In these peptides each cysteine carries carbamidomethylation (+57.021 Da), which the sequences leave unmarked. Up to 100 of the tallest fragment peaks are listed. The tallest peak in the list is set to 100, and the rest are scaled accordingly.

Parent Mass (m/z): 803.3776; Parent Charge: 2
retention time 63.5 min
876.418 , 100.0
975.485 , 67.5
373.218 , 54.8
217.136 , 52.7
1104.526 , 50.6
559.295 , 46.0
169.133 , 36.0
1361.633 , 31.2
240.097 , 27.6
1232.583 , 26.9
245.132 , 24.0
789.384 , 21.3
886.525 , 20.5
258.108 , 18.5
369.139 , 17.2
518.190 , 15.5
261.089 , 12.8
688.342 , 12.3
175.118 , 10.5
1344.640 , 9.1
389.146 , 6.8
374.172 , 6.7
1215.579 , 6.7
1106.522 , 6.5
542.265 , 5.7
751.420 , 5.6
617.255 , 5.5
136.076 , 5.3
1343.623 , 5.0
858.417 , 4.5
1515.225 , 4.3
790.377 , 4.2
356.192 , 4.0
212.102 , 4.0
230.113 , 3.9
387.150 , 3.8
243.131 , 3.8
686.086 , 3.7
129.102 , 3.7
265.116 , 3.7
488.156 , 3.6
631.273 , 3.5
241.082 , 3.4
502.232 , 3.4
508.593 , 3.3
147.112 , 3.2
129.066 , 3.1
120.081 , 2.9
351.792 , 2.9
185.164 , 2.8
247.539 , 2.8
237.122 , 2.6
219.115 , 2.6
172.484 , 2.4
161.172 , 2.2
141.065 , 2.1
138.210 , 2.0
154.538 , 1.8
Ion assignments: y7 at 876.418 | y8 at 975.485 | y3 at 373.218 | a2 at 217.136 | y9 at 1104.526 | y4 at 559.295 | y11 at 1361.633 | EQ-H2O internal at 240.097 | y10 at 1232.583 | b2 at 245.132 | y6 at 789.384 | EQ internal at 258.108 | EQE-H2O internal at 369.139 | MEQE internal at 518.190 | ME internal at 261.089 | y5 at 688.342 | y1 at 175.118 | MEQ internal at 389.146 | b3 at 374.172 | y4-NH3 at 542.265 | y11-H2O at 1343.623 | y7-H2O at 858.417 | y3-NH3 at 356.192 | EQ-CO internal at 230.113 | EQE internal at 387.150 | b5 at 631.273 | b4 at 502.232
First choice: IMEQEVSTEWPTR
Conf.: firm, 99%
Mods: none | Elemental formula: C69H108N18O24S | Theoretical neutral mass: 1604.7505 Da | Mass error: -6.1 ppm | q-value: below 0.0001 | Source protein: GTPase-activating protein BEM2/IPL2 (BEM2, P39960) | Protein positions: 1270-1282 | Measured neutral mass: 1604.741 Da

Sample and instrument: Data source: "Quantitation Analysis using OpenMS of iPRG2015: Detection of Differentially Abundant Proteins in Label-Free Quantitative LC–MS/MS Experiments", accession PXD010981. Sample source (organism): Saccharomyces cerevisiae. Conditions of this sample: strain: S288c (ATCC 204508); material: tryptic digest of whole cells with spiked-in protein digests; spike-in mixture: sample 1. Peptides were generated by digestion with trypsin. Instrument: Q Exactive, HCD.